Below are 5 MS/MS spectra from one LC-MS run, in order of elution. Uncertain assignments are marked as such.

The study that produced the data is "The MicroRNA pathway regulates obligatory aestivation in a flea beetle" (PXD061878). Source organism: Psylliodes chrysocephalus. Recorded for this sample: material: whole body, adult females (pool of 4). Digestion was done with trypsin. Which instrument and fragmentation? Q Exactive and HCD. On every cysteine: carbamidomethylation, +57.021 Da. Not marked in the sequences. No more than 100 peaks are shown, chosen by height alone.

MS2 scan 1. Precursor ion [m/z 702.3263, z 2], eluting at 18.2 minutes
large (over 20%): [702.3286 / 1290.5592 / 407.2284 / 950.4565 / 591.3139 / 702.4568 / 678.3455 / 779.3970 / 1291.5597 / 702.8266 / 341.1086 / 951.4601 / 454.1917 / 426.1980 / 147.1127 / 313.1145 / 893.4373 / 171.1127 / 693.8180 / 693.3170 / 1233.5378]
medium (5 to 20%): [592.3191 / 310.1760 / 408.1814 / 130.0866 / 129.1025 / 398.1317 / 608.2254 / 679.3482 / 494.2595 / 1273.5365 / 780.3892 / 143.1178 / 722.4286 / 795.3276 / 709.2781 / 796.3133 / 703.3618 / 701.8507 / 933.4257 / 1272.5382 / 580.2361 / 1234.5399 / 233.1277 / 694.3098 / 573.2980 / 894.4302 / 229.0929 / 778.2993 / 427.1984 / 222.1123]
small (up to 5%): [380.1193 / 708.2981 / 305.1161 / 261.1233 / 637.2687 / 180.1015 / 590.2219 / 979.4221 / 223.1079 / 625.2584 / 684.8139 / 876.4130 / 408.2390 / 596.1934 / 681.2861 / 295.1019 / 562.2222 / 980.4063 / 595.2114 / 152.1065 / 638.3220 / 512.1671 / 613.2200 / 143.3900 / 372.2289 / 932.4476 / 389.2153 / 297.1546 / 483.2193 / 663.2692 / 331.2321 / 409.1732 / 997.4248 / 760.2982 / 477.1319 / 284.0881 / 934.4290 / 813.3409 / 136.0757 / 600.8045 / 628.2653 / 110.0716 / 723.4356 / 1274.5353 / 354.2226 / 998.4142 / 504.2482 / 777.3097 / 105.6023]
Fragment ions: {"147.11": "y1", "310.18": "y2", "407.23": "y3", "494.26": "y4", "591.31": "y5", "678.35": "y6", "779.40": "y7", "893.44": "y8", "950.46": "y9", "1233.54": "y12", "1290.56": "y13", "171.11": "b2", "454.19": "b5", "625.26": "b7", "813.34": "b9", "997.42": "b11", "129.10": "y1-18", "130.09": "y1-17", "389.22": "y3-18", "573.30": "y5-18", "876.41": "y8-17", "932.45": "y9-18", "933.43": "y9-17", "1272.54": "y13-18", "1273.54": "y13-17", "637.27": "y13-17^2", "608.23": "b7-17", "708.30": "b8-18", "709.28": "b8-17", "795.33": "b9-18", "796.31": "b9-17", "143.12": "a2", "426.20": "a5", "693.32": "precursor-18^2", "693.82": "precursor-17^2", "702.33": "precursor^2", "233.13": "internal PY-28", "261.12": "internal PY", "284.09": "internal N(-17.03)GE", "341.11": "internal GN(-17.03)GE", "136.08": "imm(Y)", "427.20": "a5+i", "592.32": "y5+i", "679.35": "y6+i", "702.83": "precursor^2+i", "934.43": "y9-17+i", "951.46": "y9+i", "1234.54": "y12+i", "1274.54": "y13-17+i", "1291.56": "y13+i"}
What it could be:
1. IGN(-17.03)GEGNTSPSPYK 0.70
2. another sequence or form 0.30

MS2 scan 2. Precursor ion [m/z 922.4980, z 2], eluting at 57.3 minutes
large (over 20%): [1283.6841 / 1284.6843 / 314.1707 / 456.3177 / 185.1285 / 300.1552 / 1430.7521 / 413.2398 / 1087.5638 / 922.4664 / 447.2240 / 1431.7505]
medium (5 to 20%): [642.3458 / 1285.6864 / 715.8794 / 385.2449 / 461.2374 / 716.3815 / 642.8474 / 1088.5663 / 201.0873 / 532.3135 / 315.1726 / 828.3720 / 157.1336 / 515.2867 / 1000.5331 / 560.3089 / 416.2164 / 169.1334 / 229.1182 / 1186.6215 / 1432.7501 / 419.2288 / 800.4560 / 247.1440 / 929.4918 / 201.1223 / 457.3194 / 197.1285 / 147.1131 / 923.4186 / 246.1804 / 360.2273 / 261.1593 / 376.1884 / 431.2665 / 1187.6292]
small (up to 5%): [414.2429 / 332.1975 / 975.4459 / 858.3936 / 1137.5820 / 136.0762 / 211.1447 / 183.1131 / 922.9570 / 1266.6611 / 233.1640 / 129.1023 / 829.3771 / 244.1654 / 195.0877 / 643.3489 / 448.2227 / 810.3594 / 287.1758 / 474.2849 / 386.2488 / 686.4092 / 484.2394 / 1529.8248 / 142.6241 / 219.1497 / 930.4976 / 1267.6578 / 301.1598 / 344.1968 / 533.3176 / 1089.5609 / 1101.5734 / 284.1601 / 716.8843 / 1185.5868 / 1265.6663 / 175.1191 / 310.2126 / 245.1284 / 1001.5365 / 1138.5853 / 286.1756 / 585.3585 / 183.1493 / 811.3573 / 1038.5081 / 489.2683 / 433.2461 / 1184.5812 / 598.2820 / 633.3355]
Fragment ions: {"147.11": "y1", "246.18": "y2", "456.32": "y4", "585.36": "y5", "686.41": "y6", "800.46": "y7", "929.49": "y8", "1000.53": "y9", "1087.56": "y10", "1186.62": "y11", "1283.68": "y12", "642.35": "y12^2", "1430.75": "y13", "715.88": "y13^2", "1529.82": "y14", "185.13": "b2", "314.17": "b3", "413.24": "b4", "560.31": "b5", "129.10": "y1-18", "1265.67": "y12-18", "1266.66": "y12-17", "633.34": "y12-18^2", "157.13": "a2", "286.18": "a3", "385.24": "a4", "532.31": "a5", "169.13": "internal PV-28", "183.15": "internal PL-28", "197.13": "internal PV", "201.09": "internal AE", "201.12": "internal EV-28", "211.14": "internal PL", "219.15": "internal VF-28", "229.12": "internal EV", "245.13": "internal FP", "247.14": "internal VF", "284.16": "internal PVS", "300.16": "internal AEV", "310.21": "internal PLV", "344.20": "internal VFP", "376.19": "internal EVF", "447.22": "internal AEVF", "484.24": "internal PVSAE", "598.28": "internal PVSAEN", "301.16": "internal AEV+i", "315.17": "b3+i", "386.25": "a4+i", "414.24": "b4+i", "457.32": "y4+i", "533.32": "a5+i", "642.85": "y12^2+i", "643.35": "y12^2+2i", "716.38": "y13^2+i", "716.88": "y13^2+2i", "930.50": "y8+i", "1001.54": "y9+i", "1088.57": "y10+i", "1089.56": "y10+2i", "1187.63": "y11+i", "1267.66": "y12-17+i", "1284.68": "y12+i", "1285.69": "y12+2i", "1431.75": "y13+i", "1432.75": "y13+2i"}
What it could be:
1. IAEVFPVSAENTEPLVK isolated at M+1 0.99
Residues the ladder does not order: I1-A2, P14-L15

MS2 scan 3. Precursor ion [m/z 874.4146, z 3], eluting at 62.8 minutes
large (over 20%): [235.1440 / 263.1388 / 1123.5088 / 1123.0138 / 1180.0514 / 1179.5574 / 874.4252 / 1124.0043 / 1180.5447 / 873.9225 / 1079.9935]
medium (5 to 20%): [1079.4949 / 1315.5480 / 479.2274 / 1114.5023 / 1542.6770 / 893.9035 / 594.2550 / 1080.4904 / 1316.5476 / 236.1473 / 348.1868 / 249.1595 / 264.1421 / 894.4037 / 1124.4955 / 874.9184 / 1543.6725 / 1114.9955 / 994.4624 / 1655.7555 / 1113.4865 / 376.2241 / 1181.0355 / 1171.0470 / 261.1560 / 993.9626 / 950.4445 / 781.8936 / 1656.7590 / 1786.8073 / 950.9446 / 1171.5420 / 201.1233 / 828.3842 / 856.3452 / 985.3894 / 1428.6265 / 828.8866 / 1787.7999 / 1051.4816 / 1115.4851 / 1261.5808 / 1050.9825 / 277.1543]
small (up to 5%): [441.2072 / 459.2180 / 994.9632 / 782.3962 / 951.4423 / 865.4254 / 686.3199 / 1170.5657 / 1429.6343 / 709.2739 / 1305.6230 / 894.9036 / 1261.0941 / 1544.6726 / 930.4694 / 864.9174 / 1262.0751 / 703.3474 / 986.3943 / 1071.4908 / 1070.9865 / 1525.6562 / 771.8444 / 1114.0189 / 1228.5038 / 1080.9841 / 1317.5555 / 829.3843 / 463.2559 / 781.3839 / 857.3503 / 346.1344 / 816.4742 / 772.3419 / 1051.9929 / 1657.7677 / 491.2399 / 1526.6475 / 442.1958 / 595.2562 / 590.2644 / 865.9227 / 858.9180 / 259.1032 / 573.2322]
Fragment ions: {"261.16": "y2", "348.19": "y3", "479.23": "y4", "594.26": "y5", "709.27": "y6", "856.35": "y7", "985.39": "y8", "1113.49": "y9", "1228.50": "y10", "1315.55": "y11", "1428.63": "y12", "1542.68": "y13", "771.84": "y13^2", "1655.76": "y14", "828.38": "y14^2", "1786.81": "y15", "893.90": "y15^2", "950.44": "y16^2", "993.96": "y17^2", "1050.98": "y18^2", "1079.49": "y19^2", "1123.01": "y20^2", "1179.56": "y21^2", "1261.09": "y22^2", "263.14": "b2", "376.22": "b3", "463.26": "b4", "346.13": "y6-18^2", "1525.66": "y13-17", "1070.99": "y19-17^2", "1114.02": "y20-18^2", "1114.50": "y20-17^2", "1171.05": "y21-17^2", "703.35": "b7-18", "235.14": "a2", "201.12": "internal LS", "249.16": "internal YL-28", "259.10": "internal SGN", "277.15": "internal YL", "236.15": "a2+i", "264.14": "b2+i", "595.26": "y5+i", "772.34": "y13^2+i", "828.89": "y14^2+i", "829.38": "y14^2+2i", "857.35": "y7+i", "894.40": "y15^2+i", "894.90": "y15^2+2i", "950.94": "y16^2+i", "951.44": "y16^2+2i", "986.39": "y8+i", "994.46": "y17^2+i", "994.96": "y17^2+2i", "1051.48": "y18^2+i", "1071.49": "y19-17^2+i", "1079.99": "y19^2+i", "1080.49": "y19^2+2i", "1080.98": "y19^2+3i", "1115.00": "y20-17^2+i", "1123.51": "y20^2+i", "1124.00": "y20^2+2i", "1171.54": "y21-17^2+i", "1180.05": "y21^2+i", "1180.54": "y21^2+2i", "1316.55": "y11+i", "1317.56": "y11+2i", "1429.63": "y12+i", "1526.65": "y13-17+i", "1543.67": "y13+i", "1544.67": "y13+2i", "1656.76": "y14+i", "1657.77": "y14+2i", "1787.80": "y15+i"}
What it could be:
1. VYLSGNSLMLNISDKEFDDMSNK isolated at M+1 0.99
Residues the ladder does not order: N22-K23

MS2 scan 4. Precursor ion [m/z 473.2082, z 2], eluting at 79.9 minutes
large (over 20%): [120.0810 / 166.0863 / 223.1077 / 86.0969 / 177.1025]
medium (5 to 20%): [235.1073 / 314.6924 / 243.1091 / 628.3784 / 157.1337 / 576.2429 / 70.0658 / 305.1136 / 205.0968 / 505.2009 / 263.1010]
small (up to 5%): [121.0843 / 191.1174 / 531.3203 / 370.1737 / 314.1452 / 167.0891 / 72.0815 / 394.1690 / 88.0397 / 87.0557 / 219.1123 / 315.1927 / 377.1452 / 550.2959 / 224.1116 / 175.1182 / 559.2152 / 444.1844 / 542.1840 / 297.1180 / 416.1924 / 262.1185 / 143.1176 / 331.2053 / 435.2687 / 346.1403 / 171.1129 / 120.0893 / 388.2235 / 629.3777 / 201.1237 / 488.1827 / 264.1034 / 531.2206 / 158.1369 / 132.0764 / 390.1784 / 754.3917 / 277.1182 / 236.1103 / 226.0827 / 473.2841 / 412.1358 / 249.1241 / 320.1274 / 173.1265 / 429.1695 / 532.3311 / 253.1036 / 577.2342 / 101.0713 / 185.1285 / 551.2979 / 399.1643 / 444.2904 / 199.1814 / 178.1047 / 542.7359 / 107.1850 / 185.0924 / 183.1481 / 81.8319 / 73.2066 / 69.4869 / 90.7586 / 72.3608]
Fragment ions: {"166.09": "y1", "223.11": "y2", "370.17": "y3", "263.10": "b2", "377.15": "b3", "505.20": "b4", "576.24": "b5", "205.10": "y2-18", "488.18": "b4-17", "559.22": "b5-17", "88.04": "a1", "235.11": "a2", "191.12": "internal AF-28", "219.11": "internal AF", "243.11": "internal NQ", "262.12": "internal FN", "314.15": "internal NQA", "390.18": "internal FNQ", "87.06": "imm(N)", "101.07": "imm(Q)", "120.08": "imm(F)", "121.08": "imm(F)+i", "167.09": "y1+i", "224.11": "y2+i", "236.11": "a2+i", "264.10": "b2+i"}
What it could be:
1. DFNQAFGF 0.99
Mass error: -1.0 ppm
Peptide ends: one end was not made by the enzyme
Residues the ladder does not order: D1-F2

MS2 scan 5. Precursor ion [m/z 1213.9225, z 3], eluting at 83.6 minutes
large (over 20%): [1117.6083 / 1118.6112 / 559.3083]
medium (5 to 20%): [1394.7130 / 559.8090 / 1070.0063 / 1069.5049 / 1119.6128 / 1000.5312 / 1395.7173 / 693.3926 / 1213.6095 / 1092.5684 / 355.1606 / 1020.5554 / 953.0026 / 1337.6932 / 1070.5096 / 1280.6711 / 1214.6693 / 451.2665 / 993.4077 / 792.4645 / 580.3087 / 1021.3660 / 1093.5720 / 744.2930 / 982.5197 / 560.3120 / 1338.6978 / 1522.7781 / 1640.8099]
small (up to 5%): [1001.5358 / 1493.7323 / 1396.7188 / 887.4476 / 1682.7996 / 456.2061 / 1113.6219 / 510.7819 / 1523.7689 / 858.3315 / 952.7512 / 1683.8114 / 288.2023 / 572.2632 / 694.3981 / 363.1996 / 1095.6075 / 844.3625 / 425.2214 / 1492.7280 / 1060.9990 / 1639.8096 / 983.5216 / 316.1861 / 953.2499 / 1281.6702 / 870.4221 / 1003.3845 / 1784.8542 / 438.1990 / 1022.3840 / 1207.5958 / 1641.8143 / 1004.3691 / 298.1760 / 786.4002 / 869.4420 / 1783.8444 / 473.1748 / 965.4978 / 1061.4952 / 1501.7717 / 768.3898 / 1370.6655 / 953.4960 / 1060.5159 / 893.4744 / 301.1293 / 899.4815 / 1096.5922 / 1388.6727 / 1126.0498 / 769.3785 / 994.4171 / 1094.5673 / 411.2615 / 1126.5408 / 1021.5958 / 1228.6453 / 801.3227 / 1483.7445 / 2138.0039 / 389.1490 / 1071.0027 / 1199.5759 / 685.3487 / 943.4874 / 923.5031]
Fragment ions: {"288.20": "y2", "451.27": "y3", "580.31": "y4", "693.39": "y5", "792.46": "y6", "923.50": "y7", "1020.56": "y8", "510.78": "y8^2", "1117.61": "y9", "559.31": "y9^2", "1280.67": "y10", "1337.69": "y11", "1394.71": "y12", "1522.78": "y13", "1682.80": "y14", "1783.84": "y15", "2138.00": "y18", "1069.50": "y18^2", "1126.05": "y19^2", "316.19": "b3", "887.45": "b8", "1000.53": "b9", "1113.62": "b10", "1228.65": "b11", "1388.67": "b12", "1061.00": "y18-17^2", "298.18": "b3-18", "411.26": "b4-18", "869.44": "b8-18", "870.42": "b8-17", "982.52": "b9-18", "1095.61": "b10-18", "1096.59": "b10-17", "1370.67": "b12-18", "1483.74": "b13-18", "1207.60": "precursor-18^3", "355.16": "internal PQE", "389.15": "internal IDC", "425.22": "internal PPMV", "456.21": "internal PQET", "559.81": "y9^2+i", "560.31": "y9^2+2i", "694.40": "y5+i", "983.52": "b9-18+i", "1001.54": "b9+i", "1061.50": "y18-17^2+i", "1070.01": "y18^2+i", "1070.51": "y18^2+2i", "1071.00": "y18^2+3i", "1118.61": "y9+i", "1119.61": "y9+2i", "1281.67": "y10+i", "1338.70": "y11+i", "1395.72": "y12+i", "1396.72": "y12+2i", "1523.77": "y13+i", "1683.81": "y14+i", "1784.85": "y15+i"}
What it could be:
1. TITLSEQNLIDCLPQETCQGGYPPMVLEYLR isolated at M+1 0.99
Residues the ladder does not order: T1-T3, L4-N8, P14-E16, L30-R31